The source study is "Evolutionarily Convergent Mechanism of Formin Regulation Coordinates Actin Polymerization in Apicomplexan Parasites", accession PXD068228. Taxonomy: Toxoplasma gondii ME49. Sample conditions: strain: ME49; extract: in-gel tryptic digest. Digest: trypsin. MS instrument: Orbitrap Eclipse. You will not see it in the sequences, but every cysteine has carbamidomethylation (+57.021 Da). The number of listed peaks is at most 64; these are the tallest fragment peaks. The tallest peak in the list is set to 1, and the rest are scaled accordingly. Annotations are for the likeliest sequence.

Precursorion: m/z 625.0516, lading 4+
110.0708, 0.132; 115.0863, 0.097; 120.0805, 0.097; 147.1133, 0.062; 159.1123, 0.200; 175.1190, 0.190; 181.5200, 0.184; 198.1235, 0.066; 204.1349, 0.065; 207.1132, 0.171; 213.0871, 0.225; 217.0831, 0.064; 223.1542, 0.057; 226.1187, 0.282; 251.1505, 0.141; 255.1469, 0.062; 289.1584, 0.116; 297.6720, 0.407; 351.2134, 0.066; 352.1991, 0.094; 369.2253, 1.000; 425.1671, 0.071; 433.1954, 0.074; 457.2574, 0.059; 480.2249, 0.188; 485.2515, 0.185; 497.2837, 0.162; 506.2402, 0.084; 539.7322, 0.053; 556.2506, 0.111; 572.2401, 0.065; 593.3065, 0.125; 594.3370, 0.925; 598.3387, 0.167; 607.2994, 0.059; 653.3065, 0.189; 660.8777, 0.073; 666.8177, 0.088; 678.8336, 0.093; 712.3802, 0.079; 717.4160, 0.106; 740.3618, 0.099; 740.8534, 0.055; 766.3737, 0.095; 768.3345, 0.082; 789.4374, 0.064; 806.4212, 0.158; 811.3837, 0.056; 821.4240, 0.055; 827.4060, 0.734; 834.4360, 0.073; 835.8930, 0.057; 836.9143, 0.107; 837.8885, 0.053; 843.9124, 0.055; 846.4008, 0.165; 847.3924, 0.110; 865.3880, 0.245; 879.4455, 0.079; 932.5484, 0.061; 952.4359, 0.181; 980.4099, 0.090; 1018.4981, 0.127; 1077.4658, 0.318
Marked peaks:
- 369.2253: y3
- 594.3370: y5
- 827.4060: b7
- 297.6720: y5++
- 226.1187: PQ internal
- 213.0871: DP internal
- 175.1190: y1
- 653.3065: PPSSHF internal
- 480.2249: HLND internal
- 485.2515: b4
- 952.4359: b17++
- 207.1132: a2
- 598.3387: b5
- 846.4008: b15++
- 497.2837: y4
- 806.4212: y7
- 251.1505: IH internal
- 110.0708: immonium H
- 1018.4981: y9
- 289.1584: y5-NH3++
- 556.2506: PSSHF internal
- 740.3618: b13++
- 120.0805: immonium F
- 352.1991: y3-NH3
- 666.8177: b12++
- 506.2402: PPSSH internal
- 712.3802: b6
- 425.1671: PDPD internal
- 198.1235: PQ-CO internal
- 351.2134: y3-H2O
- 255.1469: y2-NH3
- 457.2574: a4
- 223.1542: IH-CO internal
- 837.8885: b15-NH3++
Proposed sequence: SFIHLNDPPSSHFPDPDPQPPR
Reliability: 99%
Intensity explained: 70%
Cleavages seen: 11 of 21
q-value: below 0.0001
Protein match: Transmembrane protein (TGME49_241240, S8GFM4)
Precursor neutral mass: 2496.177 Da
Order not shown by the fragments: S1-H4, P8-H12, P14-D15, P16-D17